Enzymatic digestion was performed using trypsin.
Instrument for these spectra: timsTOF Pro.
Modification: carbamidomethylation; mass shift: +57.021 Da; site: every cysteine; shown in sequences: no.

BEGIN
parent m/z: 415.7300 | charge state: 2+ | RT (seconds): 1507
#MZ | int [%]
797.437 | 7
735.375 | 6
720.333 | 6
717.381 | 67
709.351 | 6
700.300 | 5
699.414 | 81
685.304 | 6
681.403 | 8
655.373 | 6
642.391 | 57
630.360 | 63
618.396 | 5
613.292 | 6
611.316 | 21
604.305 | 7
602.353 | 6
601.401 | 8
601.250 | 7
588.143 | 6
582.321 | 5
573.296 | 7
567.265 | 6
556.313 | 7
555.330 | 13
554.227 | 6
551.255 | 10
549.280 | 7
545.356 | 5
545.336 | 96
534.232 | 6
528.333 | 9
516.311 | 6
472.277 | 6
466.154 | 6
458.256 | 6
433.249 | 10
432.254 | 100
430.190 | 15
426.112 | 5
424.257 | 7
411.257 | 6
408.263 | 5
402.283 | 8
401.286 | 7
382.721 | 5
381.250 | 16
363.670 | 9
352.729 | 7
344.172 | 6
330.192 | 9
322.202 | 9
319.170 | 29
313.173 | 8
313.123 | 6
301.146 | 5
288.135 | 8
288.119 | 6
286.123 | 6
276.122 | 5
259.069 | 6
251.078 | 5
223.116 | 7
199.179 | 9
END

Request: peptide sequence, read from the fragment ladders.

The precursor at m/z 415.7300, charge 2+, has a neutral mass of 829.445 Da.

The y ladder begins at 19.018 (water plus a proton) and is read from the C-terminus:
y ion 319.170: +300.152 = an open gap
y ion 432.254: +113.084 = L/I
y ion 545.336: +113.082 = L/I
y ion 642.391: +97.055 = P
y ion 699.414: +57.023 = G
MH+ exceeds the last y ion by 131.04, corresponding to M

These singly charged ions give only part of the sequence: MGPLL(300.152 Da). L = Leu or Ile.

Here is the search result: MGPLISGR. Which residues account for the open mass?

SGR accounts for the 300.152 gap (calc. 300.155).
Whole peptide: calculated 829.448 Da, measured 829.445.

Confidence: confident, 99%
Fragment assignments:
432.254 → y4
545.336 → y5
699.414 → y7
642.391 → y6
319.170 → y3
381.250 → int GPLI
681.403 → y7-18
286.123 → b3
411.257 → int PLIS